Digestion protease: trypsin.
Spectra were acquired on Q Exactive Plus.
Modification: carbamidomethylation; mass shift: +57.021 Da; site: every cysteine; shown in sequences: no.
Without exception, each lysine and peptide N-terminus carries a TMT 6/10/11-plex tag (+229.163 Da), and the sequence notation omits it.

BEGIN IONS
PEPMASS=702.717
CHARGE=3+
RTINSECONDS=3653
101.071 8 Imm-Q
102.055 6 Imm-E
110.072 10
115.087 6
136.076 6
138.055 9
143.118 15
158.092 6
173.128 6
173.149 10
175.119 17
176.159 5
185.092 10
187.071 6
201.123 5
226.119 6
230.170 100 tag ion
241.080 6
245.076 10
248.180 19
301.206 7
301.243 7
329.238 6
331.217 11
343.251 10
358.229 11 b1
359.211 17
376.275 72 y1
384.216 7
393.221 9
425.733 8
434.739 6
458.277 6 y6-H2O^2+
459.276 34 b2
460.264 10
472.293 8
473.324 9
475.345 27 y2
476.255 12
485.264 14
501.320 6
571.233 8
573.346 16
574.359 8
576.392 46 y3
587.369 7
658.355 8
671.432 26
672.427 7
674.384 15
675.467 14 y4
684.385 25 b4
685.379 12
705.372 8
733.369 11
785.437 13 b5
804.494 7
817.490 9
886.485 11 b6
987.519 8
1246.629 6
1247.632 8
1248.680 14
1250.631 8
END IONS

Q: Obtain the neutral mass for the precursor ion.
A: M = (m/z − 1.00728) × 3 = 2105.129 Da.

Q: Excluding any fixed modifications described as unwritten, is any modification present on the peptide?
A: No modification to report.

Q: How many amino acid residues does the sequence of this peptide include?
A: It has 15 residues.

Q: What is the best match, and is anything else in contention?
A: {"QTPQTTTADEEVTVK": "99%"}